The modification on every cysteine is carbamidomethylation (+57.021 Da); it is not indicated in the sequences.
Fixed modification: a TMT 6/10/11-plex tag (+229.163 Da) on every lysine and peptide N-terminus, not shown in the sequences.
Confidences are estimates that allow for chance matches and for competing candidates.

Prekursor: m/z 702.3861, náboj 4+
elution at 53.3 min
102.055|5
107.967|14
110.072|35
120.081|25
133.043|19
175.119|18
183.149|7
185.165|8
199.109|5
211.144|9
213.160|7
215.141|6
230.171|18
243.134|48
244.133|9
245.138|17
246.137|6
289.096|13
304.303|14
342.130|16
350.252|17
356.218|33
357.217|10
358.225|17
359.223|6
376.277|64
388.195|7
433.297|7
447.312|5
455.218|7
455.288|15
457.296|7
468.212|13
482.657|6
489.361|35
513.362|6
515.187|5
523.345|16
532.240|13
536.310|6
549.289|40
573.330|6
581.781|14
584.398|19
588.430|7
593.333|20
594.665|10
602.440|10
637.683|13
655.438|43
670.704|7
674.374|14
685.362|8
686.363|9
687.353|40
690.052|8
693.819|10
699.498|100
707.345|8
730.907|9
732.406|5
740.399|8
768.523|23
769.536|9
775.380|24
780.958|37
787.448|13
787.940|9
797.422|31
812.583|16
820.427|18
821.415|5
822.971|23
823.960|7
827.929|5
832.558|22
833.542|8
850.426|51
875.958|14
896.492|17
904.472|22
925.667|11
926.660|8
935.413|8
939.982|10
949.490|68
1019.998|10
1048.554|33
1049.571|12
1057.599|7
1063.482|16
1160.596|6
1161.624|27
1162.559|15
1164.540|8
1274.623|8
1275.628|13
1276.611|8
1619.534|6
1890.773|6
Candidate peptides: {"GLIAAICAGPTALLAHEVGFGCK, carrying a sodium ion in place of a proton (+21.982 Da) at an undetermined site": "90%"}
Marked peaks: 110.072: Imm-H, 120.081: Imm-F, 133.043: Imm-C(cam), 230.171: tag ion, 289.096: int. CAG, 376.277: y1, 513.362: b3, 536.310: y2, 584.398: b4, 593.333: y3, 655.438: b5, 740.399: y4, 768.523: b6, 797.422: y5, 875.958: y14++, 896.492: y6, 904.472: y15++, 939.982: y16++, 1019.998: y17++

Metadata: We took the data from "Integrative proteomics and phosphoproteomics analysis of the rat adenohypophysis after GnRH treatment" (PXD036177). The sample was obtained from Rattus norvegicus. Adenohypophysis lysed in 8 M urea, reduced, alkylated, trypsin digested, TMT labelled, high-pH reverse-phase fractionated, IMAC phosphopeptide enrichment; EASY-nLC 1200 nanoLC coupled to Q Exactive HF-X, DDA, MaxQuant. Experimental condition: material: adenohypophysis; multiplexed conditions: negative control and GnRH (gonadorelin) treated. Proteins were digested with trypsin. Fragmentation was done with HCD.